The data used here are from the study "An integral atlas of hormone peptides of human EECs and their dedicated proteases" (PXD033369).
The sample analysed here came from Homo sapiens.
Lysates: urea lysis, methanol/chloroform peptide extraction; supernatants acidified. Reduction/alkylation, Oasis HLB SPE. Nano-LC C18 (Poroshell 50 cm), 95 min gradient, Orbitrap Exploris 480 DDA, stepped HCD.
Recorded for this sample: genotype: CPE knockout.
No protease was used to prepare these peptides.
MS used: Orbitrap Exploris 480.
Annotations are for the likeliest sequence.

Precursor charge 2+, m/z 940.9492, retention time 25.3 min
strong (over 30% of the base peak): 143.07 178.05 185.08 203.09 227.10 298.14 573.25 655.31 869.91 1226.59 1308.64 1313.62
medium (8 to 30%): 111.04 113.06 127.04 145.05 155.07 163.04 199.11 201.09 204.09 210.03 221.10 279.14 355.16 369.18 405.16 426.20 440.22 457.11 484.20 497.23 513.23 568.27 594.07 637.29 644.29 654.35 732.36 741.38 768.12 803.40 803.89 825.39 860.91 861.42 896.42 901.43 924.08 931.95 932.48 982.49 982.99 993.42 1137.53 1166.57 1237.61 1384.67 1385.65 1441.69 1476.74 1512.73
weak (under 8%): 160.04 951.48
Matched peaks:
405.16	y4
573.25	y6
644.29	y7
901.43	y9
1226.59	y12
1313.62	y13
1384.67	y14
1441.69	y15
1512.73	y16
869.91	y18++
369.18	b4
440.22	b5
497.23	b6
568.27	b7
655.31	b8
1237.61	b13
1308.64	b14
1476.74	b16
803.40	b17++
896.42	b19++
201.09	y2-H2O
860.91	y18-H2O++
637.29	b8-H2O
931.95	precursor-H2O++
199.11	internal PE-CO
227.10	internal PE
298.14	internal APE
355.16	internal PEAG
426.20	internal PEAGA
484.20	internal PAEGE
513.23	internal PEAGAS
654.35	internal PVEKEA
861.42	y18-H2O++ M+1
Best hit: AAPEAGASPVEKEAPAEGEA, probability 0.99
Mods: none
Formula: C79H125N21O32
Mass error: +2.1 ppm
Bonds covered: 12 of 19
Taxon: Homo sapiens
Order taken from the database: P3-E4, P9-E11, K12-E13, P15-A16, G18-E19